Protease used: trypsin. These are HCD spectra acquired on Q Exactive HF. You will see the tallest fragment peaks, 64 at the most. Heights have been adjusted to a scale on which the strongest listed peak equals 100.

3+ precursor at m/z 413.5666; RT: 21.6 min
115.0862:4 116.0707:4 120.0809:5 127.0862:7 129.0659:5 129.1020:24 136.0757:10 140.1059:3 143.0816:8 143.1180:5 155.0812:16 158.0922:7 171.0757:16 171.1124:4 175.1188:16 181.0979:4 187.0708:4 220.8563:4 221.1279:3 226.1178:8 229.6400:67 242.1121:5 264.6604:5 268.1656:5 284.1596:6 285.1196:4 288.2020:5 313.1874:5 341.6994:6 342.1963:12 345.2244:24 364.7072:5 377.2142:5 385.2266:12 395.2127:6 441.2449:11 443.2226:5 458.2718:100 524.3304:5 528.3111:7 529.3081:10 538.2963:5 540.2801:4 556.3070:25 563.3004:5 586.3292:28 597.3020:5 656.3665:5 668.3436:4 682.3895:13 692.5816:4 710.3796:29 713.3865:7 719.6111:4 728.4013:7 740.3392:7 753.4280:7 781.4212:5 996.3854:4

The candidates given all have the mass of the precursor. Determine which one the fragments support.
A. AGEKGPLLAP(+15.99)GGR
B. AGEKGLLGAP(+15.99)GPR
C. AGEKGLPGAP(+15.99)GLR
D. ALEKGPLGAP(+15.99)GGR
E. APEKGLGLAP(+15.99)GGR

C, sequence AGEKGLPGAP(+15.99)GLR. Tally of matched b and y ions: 5 for A, 5 for B, 13 for C, 1 for D and 2 for E.

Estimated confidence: 90%
Peak identities: 127.0862 is PG-CO internal | 129.0659 is b2 | 143.0816 is P(+15.99)G-CO internal | 143.1180 is GL-CO internal | 155.0812 is PG internal | 158.0922 is y1-NH3 | 171.0757 is P(+15.99)G internal | 171.1124 is GL internal | 175.1188 is y1 | 187.0708 is GE internal | 221.1279 is y4-NH3(2+) | 226.1178 is PGA internal | 229.6400 is y4(2+) | 242.1121 is GAP(+15.99) internal | 268.1656 is GLP internal | 284.1596 is P(+15.99)GL internal | 288.2020 is y2 | 342.1963 is y7(2+) | 345.2244 is y3 | 441.2449 is y4-NH3 | 443.2226 is b5 | 458.2718 is y4 | 528.3111 is a6 | 529.3081 is y5 | 538.2963 is b6-H2O | 556.3070 is b6 | 586.3292 is y6 | 682.3895 is a8 | 710.3796 is b8 | 753.4280 is a9 | 781.4212 is b9